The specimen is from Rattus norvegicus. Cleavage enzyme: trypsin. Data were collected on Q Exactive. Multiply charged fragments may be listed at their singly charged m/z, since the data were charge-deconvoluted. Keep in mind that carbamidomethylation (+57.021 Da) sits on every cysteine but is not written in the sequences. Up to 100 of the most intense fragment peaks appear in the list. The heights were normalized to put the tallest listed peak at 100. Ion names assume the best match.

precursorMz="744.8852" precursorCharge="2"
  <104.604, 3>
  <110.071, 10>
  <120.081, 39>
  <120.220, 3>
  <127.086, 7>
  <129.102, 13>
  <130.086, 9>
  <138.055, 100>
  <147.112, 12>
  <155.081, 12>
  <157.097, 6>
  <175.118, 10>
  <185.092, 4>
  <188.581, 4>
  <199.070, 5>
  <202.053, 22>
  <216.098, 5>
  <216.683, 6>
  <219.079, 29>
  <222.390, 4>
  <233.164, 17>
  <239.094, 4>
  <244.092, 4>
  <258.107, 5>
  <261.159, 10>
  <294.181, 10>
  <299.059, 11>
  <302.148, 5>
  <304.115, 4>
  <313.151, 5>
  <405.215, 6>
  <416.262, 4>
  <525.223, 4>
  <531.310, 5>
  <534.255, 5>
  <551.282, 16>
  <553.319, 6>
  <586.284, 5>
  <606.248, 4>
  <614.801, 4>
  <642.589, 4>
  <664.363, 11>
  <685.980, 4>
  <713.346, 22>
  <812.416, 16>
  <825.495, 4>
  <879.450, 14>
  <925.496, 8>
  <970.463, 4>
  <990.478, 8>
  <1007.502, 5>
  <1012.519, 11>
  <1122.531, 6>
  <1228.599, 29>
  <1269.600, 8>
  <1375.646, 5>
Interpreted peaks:
175.12,y1
416.26,y3
553.32,y4
713.35,y5
812.42,y6
925.50,y7
1012.52,y8
1228.60,y10
614.80,y10^2
261.16,b2
233.16,a2
304.12,internal SES
525.22,internal VCHQ
110.07,H immonium
120.08,F immonium
Hits: {"IFSESLVCHQIR": 0.99}
PTMs: only the fixed ones | Chemical formula: C65H105N19O19S | Calculated monoisotopic mass: 1487.7555 Da | Precursor error: +0.2 ppm | Intensity explained: 33% | Cleavages seen: 8 of 11 | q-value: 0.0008 | Organism: Rattus norvegicus | Measured neutral mass: 1487.756 Da | Residues whose order the peaks leave open: I1-F2, S3-E4, Q10-I11